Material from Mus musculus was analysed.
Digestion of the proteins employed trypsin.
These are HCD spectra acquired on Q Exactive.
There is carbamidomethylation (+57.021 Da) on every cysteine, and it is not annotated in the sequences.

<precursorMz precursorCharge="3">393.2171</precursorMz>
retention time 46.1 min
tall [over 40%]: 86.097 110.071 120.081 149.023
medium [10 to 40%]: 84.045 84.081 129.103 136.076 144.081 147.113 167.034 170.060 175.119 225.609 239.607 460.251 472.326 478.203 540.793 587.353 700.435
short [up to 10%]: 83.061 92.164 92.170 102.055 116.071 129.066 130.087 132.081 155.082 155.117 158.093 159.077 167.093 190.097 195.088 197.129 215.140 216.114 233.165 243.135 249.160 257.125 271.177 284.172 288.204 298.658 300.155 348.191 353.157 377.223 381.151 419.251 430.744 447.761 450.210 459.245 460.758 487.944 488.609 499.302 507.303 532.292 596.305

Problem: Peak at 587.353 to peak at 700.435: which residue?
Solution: Subtraction gives 113.082, which matches the residue mass of leucine or isoleucine (L/I) (113.084).

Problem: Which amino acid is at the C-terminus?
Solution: R, that is, arginine.

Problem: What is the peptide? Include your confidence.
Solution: PGEGHLDALLR
Reliability: 0.99

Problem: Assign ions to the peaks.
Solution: 84.045 is imm E-H2O, 86.097 is imm L/I, 102.055 is imm E, 110.071 is imm H, 155.082 is b2, 158.093 is y1-NH3, 175.119 is y1, 239.607 is b5²⁺, 271.177 is y2-NH3, 288.204 is y2, 300.155 is internal LDA, 381.151 is internal GEGH, 419.251 is y7²⁺, 447.761 is y8²⁺, 450.210 is a5, 472.326 is y4, 478.203 is b5, 540.793 is y10²⁺, 587.353 is y5, 700.435 is y6

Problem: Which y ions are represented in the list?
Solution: y1, y2, y4, y5, y6, y7, y8 and y10.

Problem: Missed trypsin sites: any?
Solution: It has none.